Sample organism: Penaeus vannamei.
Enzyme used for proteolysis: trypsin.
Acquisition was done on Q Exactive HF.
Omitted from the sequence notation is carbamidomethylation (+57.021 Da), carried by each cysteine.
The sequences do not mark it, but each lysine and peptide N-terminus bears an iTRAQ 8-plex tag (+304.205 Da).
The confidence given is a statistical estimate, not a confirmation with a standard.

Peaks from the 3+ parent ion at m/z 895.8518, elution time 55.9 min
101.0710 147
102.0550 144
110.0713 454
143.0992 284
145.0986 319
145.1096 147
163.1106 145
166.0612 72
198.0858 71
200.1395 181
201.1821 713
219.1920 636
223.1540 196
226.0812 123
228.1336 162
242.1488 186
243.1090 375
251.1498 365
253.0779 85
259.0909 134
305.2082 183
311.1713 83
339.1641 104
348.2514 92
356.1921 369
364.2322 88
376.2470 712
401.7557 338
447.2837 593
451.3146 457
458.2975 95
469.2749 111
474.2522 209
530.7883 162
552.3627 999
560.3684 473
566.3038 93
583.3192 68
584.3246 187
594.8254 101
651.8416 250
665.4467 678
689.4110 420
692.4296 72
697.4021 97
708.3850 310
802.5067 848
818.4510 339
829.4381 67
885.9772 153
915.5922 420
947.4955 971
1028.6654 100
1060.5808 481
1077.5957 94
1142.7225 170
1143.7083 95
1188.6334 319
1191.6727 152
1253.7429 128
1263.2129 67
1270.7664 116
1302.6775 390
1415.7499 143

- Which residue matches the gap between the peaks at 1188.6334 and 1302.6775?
  The residue mass of asparagine (N) is 114.0429, which matches the gap of 114.0441.

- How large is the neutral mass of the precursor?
  Result 2684.534 Da; calc: (m/z − 1.00728) × 3.

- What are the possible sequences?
  AALEEELQNIQNIIHLTK (99%)

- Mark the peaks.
  451.3146 is y1 | 552.3627 is y2 | 665.4467 is y3 | 802.5067 is y4 | 401.7557 is y4²⁺ | 915.5922 is y5 | 458.2975 is y5²⁺ | 1028.6654 is y6 | 1142.7225 is y7 | 1270.7664 is y8 | 692.4296 is y9²⁺ | 376.2470 is b1 | 447.2837 is b2 | 560.3684 is b3 | 689.4110 is b4 | 818.4510 is b5 | 947.4955 is b6 | 1060.5808 is b7 | 1188.6334 is b8 | 1302.6775 is b9 | 1415.7499 is b10 | 1253.7429 is y8-NH3 | 348.2514 is a1 | 200.1395 is NI-CO internal | 223.1540 is IH-CO internal | 228.1336 is NI internal | 242.1488 is LQ internal | 243.1090 is QN internal | 251.1498 is IH internal | 259.0909 is EE internal | 356.1921 is LQN internal | 364.2322 is IIH internal | 469.2749 is LQNI internal | 101.0710 is immonium Q | 102.0550 is immonium E | 110.0713 is immonium H | 305.2082 is cleaved tag